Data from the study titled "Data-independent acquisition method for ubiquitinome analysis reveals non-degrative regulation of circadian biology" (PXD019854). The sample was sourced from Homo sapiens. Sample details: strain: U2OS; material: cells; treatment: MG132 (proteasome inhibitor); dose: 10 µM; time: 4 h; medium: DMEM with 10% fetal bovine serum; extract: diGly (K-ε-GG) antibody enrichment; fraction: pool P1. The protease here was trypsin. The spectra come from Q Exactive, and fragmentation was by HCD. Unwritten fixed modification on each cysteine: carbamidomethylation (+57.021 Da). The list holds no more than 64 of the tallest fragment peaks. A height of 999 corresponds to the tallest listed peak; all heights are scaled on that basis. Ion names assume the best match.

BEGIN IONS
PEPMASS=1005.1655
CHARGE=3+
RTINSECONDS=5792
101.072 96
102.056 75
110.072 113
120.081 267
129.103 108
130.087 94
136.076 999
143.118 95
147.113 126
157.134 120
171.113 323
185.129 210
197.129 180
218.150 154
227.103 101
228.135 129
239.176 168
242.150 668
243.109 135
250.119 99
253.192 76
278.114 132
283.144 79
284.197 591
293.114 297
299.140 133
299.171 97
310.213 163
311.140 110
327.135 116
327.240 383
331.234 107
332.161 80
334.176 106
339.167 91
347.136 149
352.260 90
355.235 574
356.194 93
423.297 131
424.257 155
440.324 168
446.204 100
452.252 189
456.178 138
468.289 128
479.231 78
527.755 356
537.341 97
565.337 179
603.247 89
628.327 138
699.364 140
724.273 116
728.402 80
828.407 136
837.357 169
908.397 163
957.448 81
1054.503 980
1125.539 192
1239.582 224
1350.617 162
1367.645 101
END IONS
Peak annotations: y1+ +K at 147.113, y2+ +A at 218.150, y3+ +L at 331.234, y4+ +H at 468.289, y5+ +C at 628.327, y6+ +A at 699.364, y7+ +Q(deam) at 828.407, y8+ +E at 957.448, y8++ at 479.231, y9+ +P at 1054.503, y9++ at 527.755, y10+ +A at 1125.539, y11+ +N at 1239.582, y12+ +Q at 1367.645, b2+ +LG at 171.113, b3+ +L at 284.197, b4+ +A at 355.235, y1-H2O+ at 129.103, y1-NH3+ at 130.087, y12-NH3+ at 1350.617, b6-NH3+ at 565.337, b7-NH3+ at 728.402, a2+ at 143.118, a4+ at 327.240, int. LA-CO at 157.134, int. LA at 185.129, int. PE at 227.103, int. LN at 228.135, int. IQ at 242.150, int. QN at 243.109, int. NY-CO at 250.119, int. NY at 278.114, int. FY-CO at 283.144, int. YE at 293.114, int. YY-CO at 299.140, int. ALN at 299.171, int. FY at 311.140, int. YY at 327.135, int. SVF at 334.176, int. IQN at 356.194, int. YYE at 456.178, int. FYYE at 603.247, int. PEQ(deam)ACH at 724.273, imm. Q at 101.072, imm. E at 102.056, imm. H at 110.072, imm. F at 120.081, imm. Y at 136.076
Ranking:
  LGLALNYSVFYYEIQNAPEQ(deam)ACHLAK - very high
PTMs: deamidation on Q20
Formula: C138H205N33O41S
Bonds covered: 15 of 25
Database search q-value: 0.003
Protein: 14-3-3 protein gamma (YWHAG, P61981)
Residues: 173-198
Taxon: Homo sapiens